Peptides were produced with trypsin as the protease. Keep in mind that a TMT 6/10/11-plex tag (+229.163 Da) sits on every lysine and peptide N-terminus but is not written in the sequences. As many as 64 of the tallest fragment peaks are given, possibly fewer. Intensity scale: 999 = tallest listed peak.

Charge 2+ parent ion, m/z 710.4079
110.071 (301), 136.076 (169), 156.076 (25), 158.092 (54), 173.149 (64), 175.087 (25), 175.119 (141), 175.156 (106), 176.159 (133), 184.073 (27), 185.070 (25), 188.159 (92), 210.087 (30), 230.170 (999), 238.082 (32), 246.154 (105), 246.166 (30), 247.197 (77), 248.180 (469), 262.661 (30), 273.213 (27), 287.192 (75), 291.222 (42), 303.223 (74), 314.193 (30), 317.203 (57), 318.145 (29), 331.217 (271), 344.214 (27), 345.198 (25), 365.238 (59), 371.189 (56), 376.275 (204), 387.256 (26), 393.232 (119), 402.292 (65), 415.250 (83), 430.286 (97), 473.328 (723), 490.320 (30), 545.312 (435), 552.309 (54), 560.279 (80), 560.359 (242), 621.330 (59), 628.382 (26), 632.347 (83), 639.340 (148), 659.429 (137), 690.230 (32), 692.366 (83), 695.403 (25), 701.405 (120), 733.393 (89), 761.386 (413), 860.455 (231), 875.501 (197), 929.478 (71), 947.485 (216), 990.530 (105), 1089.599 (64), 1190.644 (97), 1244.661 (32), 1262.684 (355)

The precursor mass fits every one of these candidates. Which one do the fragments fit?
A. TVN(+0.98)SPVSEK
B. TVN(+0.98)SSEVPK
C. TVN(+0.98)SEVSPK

Answer: C (TVN(+0.98)SEVSPK).

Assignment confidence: very strong, 99%
Peak annotations:
y1	376.275
y2	473.328
y3	560.359
y4	659.429
y6	875.501
y7	990.530
y8	1089.599
b1	331.217
b2	430.286
b3	545.312
b4	632.347
b5	761.386
b6	860.455
b7	947.485
b7-18	929.478
a1	303.223
a2	402.292
a5	733.393
p-18^2	701.405
intact tag	230.170